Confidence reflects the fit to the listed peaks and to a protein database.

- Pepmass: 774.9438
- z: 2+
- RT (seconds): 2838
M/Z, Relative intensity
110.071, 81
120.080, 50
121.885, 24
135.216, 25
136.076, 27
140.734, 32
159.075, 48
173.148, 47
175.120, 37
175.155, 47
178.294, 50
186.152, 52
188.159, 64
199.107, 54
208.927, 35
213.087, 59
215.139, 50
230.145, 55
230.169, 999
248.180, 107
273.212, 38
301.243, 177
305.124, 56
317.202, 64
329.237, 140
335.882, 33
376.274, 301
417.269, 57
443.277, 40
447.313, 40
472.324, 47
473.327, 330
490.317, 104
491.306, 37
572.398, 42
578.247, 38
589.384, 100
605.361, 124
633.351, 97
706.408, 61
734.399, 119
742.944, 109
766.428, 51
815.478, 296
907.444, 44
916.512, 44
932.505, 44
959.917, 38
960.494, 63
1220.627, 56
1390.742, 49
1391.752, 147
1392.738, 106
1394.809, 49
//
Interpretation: [+229.1629]-VNW[+3.9949]TPEVNK[+229.1629]
ID confidence: 90%
Elemental formula: C64[13C]8H115N15[15N]2O20
Monoisotopic mass: 1547.8713 Da
Mass error: +1.1 ppm
Intensity explained: 53%
Cleavages seen: 7 of 8
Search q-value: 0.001
Source protein: Structural maintenance of chromosomes flexible hinge domain-containing protein 1 (Smchd1, Q6P5D8)
Organism: Mus musculus
Observed mass: 1547.873 Da
Stretches of unproven order: P5-E6
Marked peaks:
mz,ion
230.169,intact tag
301.243,a1
329.237,b1
376.274,y1
443.277,b2
490.317,y2
589.384,y3
605.361,a3
633.351,b3
706.408,a4
734.399,b4
766.428,precursor-NH3^2
815.478,y5
932.505,a6
960.494,b6

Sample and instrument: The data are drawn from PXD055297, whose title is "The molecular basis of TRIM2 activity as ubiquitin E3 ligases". The study's record names Homo sapiens and Mus musculus. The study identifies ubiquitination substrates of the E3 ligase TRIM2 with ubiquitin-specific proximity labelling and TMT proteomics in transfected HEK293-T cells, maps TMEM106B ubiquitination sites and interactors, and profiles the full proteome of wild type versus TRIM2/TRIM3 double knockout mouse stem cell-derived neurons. The sample: method: TMT isobaric labelling, high pH reversed-phase fractionation, nanoLC-MS/MS DDA; fraction: fraction 3. The enzyme used for digestion was trypsin. For these spectra the fragmentation method was HCD.